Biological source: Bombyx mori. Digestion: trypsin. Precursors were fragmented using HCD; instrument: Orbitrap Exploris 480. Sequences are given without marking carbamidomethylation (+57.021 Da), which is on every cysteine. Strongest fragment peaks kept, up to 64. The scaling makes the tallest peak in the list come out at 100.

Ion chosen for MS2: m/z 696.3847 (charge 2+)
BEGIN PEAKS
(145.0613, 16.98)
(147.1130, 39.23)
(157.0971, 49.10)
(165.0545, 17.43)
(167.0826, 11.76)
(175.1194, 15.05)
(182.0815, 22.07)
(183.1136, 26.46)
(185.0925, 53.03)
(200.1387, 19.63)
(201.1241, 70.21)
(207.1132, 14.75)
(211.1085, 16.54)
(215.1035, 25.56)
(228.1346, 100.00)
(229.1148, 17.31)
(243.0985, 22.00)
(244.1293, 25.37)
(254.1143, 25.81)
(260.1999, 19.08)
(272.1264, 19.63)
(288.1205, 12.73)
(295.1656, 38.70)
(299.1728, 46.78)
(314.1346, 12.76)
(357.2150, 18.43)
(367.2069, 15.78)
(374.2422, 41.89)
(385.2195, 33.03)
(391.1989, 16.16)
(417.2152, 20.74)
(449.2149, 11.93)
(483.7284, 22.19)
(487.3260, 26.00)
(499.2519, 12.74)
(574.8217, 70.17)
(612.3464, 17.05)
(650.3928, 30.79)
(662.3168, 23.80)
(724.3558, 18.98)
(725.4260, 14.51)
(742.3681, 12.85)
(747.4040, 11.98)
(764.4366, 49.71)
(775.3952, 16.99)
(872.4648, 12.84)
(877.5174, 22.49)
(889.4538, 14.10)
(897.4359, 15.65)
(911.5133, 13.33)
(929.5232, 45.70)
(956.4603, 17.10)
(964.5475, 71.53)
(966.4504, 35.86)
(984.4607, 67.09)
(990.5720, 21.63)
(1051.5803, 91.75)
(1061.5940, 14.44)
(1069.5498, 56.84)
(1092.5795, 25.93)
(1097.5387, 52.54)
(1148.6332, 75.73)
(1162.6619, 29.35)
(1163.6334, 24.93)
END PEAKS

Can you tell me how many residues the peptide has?
13 residues in total.

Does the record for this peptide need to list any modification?
No, none.

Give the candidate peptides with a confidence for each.
SGVPSSLNYINLK
Match probability: 90%

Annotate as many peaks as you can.
147.1130 y1
260.1999 y2
374.2422 y3
487.3260 y4
650.3928 y5
764.4366 y6
877.5174 y7
964.5475 y8
1051.5803 y9
1148.6332 y10
574.8217 y10++
145.0613 b2
244.1293 b3
742.3681 b8
357.2150 y3-NH3
747.4040 y6-NH3
724.3558 b8-H2O
254.1143 internal PSS-H2O
272.1264 internal PSS
391.1989 internal LNY
499.2519 internal PSSLN
662.3168 internal PSSLNY

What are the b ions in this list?
b2, b3 and b8.

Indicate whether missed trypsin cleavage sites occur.
No, none.

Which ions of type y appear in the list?
y1, y2, y3, y4, y5, y6, y7, y8, y9 and y10.